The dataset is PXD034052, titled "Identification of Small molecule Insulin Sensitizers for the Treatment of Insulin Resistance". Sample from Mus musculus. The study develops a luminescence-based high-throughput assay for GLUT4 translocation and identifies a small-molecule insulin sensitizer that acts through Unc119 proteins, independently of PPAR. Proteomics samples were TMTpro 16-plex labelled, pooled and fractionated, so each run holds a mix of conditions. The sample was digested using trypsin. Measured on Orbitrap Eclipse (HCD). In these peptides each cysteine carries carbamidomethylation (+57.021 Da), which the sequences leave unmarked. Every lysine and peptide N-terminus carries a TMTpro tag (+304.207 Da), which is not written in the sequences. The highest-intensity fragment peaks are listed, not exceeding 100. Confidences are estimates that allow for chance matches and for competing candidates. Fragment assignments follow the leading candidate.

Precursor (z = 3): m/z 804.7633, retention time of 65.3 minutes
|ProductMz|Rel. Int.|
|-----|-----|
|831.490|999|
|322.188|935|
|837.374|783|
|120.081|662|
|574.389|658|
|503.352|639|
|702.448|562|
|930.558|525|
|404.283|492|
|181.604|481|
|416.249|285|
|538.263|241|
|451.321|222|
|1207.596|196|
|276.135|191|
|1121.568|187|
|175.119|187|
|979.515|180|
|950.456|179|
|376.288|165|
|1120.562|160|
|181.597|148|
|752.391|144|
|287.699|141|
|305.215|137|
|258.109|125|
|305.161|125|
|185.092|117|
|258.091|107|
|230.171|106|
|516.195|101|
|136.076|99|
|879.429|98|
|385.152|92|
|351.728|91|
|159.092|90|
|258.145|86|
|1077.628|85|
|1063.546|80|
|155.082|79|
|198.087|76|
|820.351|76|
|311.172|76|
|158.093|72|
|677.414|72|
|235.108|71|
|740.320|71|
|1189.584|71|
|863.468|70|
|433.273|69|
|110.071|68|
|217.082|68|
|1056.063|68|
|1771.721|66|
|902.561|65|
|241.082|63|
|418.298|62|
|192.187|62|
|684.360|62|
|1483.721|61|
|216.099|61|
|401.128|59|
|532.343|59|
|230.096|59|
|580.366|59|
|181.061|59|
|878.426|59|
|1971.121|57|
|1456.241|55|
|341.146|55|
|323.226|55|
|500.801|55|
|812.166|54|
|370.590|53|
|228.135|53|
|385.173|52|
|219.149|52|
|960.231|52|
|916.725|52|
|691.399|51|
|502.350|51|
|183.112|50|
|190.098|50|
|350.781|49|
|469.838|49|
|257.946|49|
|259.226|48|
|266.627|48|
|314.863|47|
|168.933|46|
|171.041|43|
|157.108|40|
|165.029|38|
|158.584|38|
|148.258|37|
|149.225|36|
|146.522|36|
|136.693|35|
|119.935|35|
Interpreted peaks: {"y1+": 175.119, "y2+": 322.188, "y4+": 538.263, "y6+": 740.320, "y7+": 837.374, "y8+": 950.456, "y9+": 1063.546, "y10+": 1120.562, "y11+": 1207.596, "b1+": 404.283, "b2+": 503.352, "b3+": 574.389, "b4+": 702.448, "b5+": 831.490, "b6+": 930.558, "b7+": 1077.628, "y1-H2O+": 157.108, "y1-NH3+": 158.093, "y2-NH3+": 305.161, "y7-NH3+": 820.351, "y11-H2O+": 1189.584, "a1+": 376.288, "a6+": 902.561, "int PS": 185.092, "int QS-H2O": 198.087, "int QS": 216.099, "int DT": 217.082, "int QE": 258.109, "int SGI": 258.145, "int FQ": 276.135, "int PSDTD": 516.195, "imm(F)": 120.081, "tag ion": 305.215, "y10+ M+1": 1121.568}
Proposed peptide: VVAQEVFQSGIIPSDTDFR (0.99)
Mods: only the fixed ones; Chemical formula: C102[13C]7H171N25[15N]2O34; Monoisotopic mass: 2411.2657 Da; Precursor error: +1.0 ppm; Matched intensity: 65%; Cleavages seen: 16 of 18; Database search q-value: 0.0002; Protein match: Endoplasmic reticulum metallopeptidase 1 (Ermp1, Q3UVK0); Species: Mus musculus; Cleavage: one end was not made by the enzyme; Residues the ladder does not order: S14-D15, T16-D17